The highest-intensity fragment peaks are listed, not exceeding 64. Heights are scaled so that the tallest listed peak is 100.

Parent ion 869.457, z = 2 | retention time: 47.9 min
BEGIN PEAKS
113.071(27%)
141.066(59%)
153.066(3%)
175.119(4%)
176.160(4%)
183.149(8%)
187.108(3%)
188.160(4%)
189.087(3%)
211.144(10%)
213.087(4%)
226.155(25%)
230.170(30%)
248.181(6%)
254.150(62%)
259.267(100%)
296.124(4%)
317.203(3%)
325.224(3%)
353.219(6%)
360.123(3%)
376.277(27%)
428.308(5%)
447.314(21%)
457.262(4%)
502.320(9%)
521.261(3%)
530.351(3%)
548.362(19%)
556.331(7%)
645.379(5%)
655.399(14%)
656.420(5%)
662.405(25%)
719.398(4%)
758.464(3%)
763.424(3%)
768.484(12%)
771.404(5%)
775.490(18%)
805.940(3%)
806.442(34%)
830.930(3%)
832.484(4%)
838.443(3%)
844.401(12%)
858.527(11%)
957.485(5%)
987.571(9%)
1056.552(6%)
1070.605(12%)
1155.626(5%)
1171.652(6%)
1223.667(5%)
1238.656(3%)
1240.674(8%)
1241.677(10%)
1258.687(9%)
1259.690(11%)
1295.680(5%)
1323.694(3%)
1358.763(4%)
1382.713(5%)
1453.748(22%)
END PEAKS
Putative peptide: [Acetyl]-PLVSM[Oxidation]TEM[Oxidation]LNTAK[TMT6plex] - 90%
Mods: acetylation on the N-terminus, oxidation on M5, oxidation on M8 and a TMT 6/10/11-plex tag on K13
Matched intensity: 22%
Backbone bonds with an ion: 5 of 12
Protein match: Probable fructose-bisphosphate aldolase (fbaA, P13243)
Residues: 2-14
Ion assignments: 230.170 -> cleaved tag; 376.277 -> y1; 447.314 -> y2; 530.351 -> y3-H2O; 548.362 -> y3; 645.379 -> y4-NH3; 662.405 -> y4; 758.464 -> y5-NH3; 775.490 -> y5; 858.527 -> y6-CH4SO; 987.571 -> y7-CH4SO

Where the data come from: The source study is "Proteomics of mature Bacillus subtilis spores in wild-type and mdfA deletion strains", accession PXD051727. Species of origin: Bacillus subtilis PY79. The sample: strain: PY79; material: mature spores; extract: high pH reversed-phase peptide fraction; fraction: 4. The protein sample was treated with trypsin for digestion. Measured on Orbitrap Fusion.